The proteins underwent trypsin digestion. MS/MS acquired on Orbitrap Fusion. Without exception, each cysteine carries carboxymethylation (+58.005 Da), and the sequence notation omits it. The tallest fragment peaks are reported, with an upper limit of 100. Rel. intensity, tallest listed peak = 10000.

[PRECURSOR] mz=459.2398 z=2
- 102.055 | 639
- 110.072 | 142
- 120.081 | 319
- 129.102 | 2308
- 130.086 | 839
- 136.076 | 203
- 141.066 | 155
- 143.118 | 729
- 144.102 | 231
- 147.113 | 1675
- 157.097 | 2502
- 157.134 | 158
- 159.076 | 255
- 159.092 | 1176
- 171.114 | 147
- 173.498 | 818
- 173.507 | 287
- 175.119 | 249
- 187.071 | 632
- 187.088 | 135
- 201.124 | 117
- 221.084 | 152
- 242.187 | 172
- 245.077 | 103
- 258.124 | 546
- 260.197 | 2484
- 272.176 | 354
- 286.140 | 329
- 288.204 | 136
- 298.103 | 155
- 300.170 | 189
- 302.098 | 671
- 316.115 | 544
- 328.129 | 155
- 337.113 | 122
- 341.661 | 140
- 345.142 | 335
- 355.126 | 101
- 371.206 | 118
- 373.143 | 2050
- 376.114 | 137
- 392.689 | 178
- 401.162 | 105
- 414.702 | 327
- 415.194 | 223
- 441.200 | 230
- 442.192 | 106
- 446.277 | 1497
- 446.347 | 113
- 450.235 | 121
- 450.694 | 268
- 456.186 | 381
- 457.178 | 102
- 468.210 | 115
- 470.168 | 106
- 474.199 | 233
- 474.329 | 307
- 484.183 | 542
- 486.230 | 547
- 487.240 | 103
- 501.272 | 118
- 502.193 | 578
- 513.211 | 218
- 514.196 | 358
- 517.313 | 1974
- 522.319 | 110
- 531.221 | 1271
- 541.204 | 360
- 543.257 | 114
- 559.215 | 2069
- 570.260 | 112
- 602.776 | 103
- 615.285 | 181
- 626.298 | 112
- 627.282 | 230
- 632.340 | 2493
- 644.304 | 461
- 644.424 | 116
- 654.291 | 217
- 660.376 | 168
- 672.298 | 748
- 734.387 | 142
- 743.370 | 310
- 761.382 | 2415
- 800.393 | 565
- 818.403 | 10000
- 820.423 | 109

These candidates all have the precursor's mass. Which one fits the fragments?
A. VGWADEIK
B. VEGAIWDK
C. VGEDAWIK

VGEDAWIK, choice C. Matched b and y ions per candidate: 5 for A, 4 for B and 10 for C.

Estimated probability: 0.99
What each peak is: [(102.055, "imm. E"), (129.102, "a2"), (130.086, "y1-NH3"), (147.113, "y1"), (157.097, "b2"), (159.076, "int(GE-CO)"), (159.092, "imm. W"), (187.071, "int(GE)"), (242.187, "y2-H2O"), (245.077, "int(ED)"), (258.124, "int(AW)"), (260.197, "y2"), (272.176, "int(WI-CO)"), (286.140, "b3"), (298.103, "int(EDA-H2O)"), (300.170, "int(WI)"), (302.098, "int(GED)"), (316.115, "int(EDA)"), (371.206, "int(AWI)"), (401.162, "b4"), (446.277, "y3"), (450.235, "prec-H2O²⁺"), (502.193, "int(EDAW)"), (517.313, "y4"), (632.340, "y5"), (743.370, "y6-H2O"), (761.382, "y6"), (800.393, "y7-H2O"), (818.403, "y7")]